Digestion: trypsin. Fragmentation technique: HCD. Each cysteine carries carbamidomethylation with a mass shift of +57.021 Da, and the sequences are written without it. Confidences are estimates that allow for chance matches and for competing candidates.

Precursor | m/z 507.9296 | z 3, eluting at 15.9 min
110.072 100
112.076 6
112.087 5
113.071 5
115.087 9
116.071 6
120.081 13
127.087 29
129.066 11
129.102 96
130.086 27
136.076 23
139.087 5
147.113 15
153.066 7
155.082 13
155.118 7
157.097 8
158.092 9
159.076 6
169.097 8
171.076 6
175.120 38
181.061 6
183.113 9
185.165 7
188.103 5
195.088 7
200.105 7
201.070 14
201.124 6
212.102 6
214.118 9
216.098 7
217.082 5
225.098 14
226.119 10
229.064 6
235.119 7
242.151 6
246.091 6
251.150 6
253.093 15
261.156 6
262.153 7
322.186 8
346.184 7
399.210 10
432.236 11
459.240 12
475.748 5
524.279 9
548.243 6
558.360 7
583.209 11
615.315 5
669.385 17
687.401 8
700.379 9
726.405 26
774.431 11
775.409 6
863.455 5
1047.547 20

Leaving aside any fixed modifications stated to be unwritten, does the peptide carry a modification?
Modifications to report: none.

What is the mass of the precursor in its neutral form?
It is 1520.767 Da, since (m/z − 1.00728) × 3 gives that value.

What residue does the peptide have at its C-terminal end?
Arginine, i.e. R.

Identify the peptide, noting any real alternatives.
MNTKPSHGPIHFR
Est. probability: 99%

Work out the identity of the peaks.
- 175.120: y_1
- 322.186: y_2
- 459.240: y_3
- 669.385: y_5
- 726.405: y_6
- 863.455: y_7
- 432.236: y_7++
- 475.748: y_8++
- 1047.547: y_9
- 524.279: y_9++
- 246.091: b_2
- 158.092: y_1-NH3
- 229.064: b_2-NH3
- 110.072: immonium H
- 112.087: immonium R-NH3
- 120.081: immonium F

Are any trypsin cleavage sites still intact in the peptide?
Missed sites: 0.

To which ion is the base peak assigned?
m/z 110.072 is labelled immonium H, which refers to the immonium ion of histidine.

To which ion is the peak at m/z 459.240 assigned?
The peak at m/z 459.240 belongs to y_3, i.e. the last 3 residues (HFR), charge 1+.